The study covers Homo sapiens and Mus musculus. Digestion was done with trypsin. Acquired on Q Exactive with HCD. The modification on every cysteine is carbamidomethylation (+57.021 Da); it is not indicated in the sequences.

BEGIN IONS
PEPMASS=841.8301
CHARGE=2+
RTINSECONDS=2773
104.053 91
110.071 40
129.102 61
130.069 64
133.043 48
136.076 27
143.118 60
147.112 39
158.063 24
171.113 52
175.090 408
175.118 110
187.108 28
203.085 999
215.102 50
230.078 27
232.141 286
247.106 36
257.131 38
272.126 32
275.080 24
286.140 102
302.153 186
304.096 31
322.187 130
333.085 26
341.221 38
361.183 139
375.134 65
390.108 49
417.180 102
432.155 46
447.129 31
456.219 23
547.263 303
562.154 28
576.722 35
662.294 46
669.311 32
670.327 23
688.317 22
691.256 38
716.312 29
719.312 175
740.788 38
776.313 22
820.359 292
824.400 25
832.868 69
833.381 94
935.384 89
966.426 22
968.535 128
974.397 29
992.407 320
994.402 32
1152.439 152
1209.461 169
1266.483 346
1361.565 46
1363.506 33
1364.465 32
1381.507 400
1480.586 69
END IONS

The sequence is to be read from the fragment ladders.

Precursor m/z = 841.8301, charge = 2+, neutral mass = 1681.646 Da.

In the y series, reading runs from the C-terminus and begins at water plus a proton (19.018):
y1 175.118: +156.100 = R
y2 232.141: +57.023 = G
y3 361.183: +129.042 = E
y4 547.263: +186.080 = W
y5 662.294: +115.031 = D
y6 719.312: +57.018 = G
y7 820.359: +101.047 = T
y8 935.384: +115.025 = D
y9 992.407: +57.023 = G
y10 1152.439: +160.032 = C(+57.02)
y11 1209.461: +57.022 = G
y12 1266.483: +57.022 = G
y13 1381.507: +115.024 = D
y14 1480.586: +99.079 = V
From the last y ion to the whole peptide (MH+): 202.07 = a gap that may be A + M, or D + S (this step gives no order)

The b series goes from the N-terminus, and its starting value is a proton (1.007):
b2 203.085: +202.078 = a gap that may be A + M, or D + S, or T + T (this step gives no order)
b3 302.153: +99.068 = V
b4 417.180: +115.027 = D
b ion 691.256: +274.076 = a gap that may be C(+57.02) + N (this step gives no order)

Result: [202.078 Da]VDGGCGDTGDWEGR, incomplete where a mass is shown.

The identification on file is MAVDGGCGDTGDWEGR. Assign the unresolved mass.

MA weighs 202.078, for the gap of 202.078.
Peptide mass: 1681.646 Da (calculated).

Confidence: 99%
Fragment matches: 104.053 = imm. M | 133.043 = imm. C(cam) | 143.118 = internal AV-CO | 171.113 = internal AV | 175.090 = a2+ | 175.118 = y1+ | 187.108 = internal VD-CO | 203.085 = b2+ | 215.102 = internal VD | 230.078 = internal DGG | 232.141 = y2+ | 272.126 = internal VDG | 275.080 = internal GGC | 286.140 = internal AVD | 302.153 = b3+ | 333.085 = internal CGD | 361.183 = y3+ | 390.108 = internal DGGC | 417.180 = b4+ | 547.263 = y4+ | 576.722 = y10++ | 662.294 = y5+ | 691.256 = b7+ | 719.312 = y6+ | 740.788 = y14++ | 776.313 = y15++ | 820.359 = y7+ | 935.384 = y8+ | 974.397 = y9-H2O+ | 992.407 = y9+ | 1152.439 = y10+ | 1209.461 = y11+ | 1266.483 = y12+ | 1363.506 = y13-H2O+ | 1381.507 = y13+ | 1480.586 = y14+